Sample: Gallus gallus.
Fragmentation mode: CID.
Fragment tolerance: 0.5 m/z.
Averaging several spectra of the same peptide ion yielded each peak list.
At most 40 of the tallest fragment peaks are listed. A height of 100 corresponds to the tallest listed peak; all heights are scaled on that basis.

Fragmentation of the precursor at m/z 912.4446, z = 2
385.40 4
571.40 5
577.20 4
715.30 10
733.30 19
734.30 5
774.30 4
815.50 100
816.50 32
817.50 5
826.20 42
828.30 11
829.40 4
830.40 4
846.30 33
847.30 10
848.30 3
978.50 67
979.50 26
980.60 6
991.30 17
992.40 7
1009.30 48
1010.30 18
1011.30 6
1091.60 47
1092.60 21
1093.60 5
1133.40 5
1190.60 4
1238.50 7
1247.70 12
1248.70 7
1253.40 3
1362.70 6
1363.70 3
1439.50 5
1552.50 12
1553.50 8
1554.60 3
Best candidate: GC[+57.0215]MLDGVLYPFGEIPR
ID confidence: 0.99
Also possible: none
Mods: carbamidomethylation on C2; Intensity explained: 82%; Stretches of unproven order: G1-L4, P10-F11, G12-E13, I14-R16
Labelled peaks:
mz,ion
815.50,y7
978.50,y8
1009.30,b9
1091.60,y9
846.30,b8
816.50,y7 isotope
979.50,y8 isotope
1092.60,y9 isotope
733.30,b7
1010.30,b9 isotope
991.30,b9-H2O
1247.70,y11
828.30,b8-H2O
715.30,b7-H2O
847.30,b8 isotope
992.40,b9-H2O isotope
1248.70,y11 isotope
1362.70,y12
734.30,b7 isotope
1439.50,b13
571.40,y5
577.20,b5
385.40,y3
1190.60,y10
1363.70,y12 isotope